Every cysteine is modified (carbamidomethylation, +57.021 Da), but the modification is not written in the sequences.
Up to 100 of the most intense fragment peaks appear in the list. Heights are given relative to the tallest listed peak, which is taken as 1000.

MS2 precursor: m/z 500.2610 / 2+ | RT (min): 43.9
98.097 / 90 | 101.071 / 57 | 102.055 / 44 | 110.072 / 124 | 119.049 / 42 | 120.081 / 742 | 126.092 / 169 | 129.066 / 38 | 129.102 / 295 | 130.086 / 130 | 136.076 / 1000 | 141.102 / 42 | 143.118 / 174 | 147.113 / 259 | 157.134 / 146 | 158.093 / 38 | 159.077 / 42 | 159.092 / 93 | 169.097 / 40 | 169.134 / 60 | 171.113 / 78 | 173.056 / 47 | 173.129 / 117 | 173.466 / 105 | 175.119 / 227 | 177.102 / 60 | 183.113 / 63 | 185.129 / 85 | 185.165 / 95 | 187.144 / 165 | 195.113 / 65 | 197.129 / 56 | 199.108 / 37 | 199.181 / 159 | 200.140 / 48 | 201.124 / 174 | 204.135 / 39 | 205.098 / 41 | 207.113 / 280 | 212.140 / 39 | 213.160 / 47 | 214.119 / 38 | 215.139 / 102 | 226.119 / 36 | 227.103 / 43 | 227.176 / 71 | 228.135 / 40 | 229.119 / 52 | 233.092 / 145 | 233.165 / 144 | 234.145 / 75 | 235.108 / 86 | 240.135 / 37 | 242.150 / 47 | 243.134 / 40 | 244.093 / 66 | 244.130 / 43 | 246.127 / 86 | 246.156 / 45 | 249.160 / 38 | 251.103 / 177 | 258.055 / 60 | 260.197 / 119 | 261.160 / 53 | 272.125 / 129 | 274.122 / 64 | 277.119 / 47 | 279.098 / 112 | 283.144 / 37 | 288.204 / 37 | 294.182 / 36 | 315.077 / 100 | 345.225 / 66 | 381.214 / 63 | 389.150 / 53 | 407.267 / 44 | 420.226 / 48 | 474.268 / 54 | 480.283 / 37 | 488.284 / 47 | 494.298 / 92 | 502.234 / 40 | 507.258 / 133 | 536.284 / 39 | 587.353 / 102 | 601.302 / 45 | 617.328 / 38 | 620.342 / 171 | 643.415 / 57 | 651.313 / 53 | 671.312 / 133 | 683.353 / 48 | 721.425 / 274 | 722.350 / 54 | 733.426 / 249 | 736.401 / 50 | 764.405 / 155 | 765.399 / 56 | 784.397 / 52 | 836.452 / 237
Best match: YDGGISFLK 0.99
Modified residues: none; Calculated mass: 998.5073 Da; Intensity explained: 34%; Cleavages seen: 6 of 8; Measured neutral mass: 998.507 Da; Residues whose order the peaks leave open: G3-I5
What each peak is: {"120.081": "immonium F", "129.102": "y1-H2O", "130.086": "y1-NH3", "136.076": "immonium Y", "147.113": "y1", "228.135": "GGI internal", "251.103": "a2", "260.197": "y2", "279.098": "b2", "407.267": "y3", "494.298": "y4", "721.425": "y7", "836.452": "y8"}

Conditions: Recorded for this sample: organism: mouse gut microbiome with Escherichia coli spike-in; material: feces peptides spiked with E. coli peptides; treatment: 13C-labeled E. coli peptide spike-in; dose: 2 atom% 13C. The peptides come from proteins digested with trypsin. Instrument: Orbitrap Fusion (fragmentation by HCD).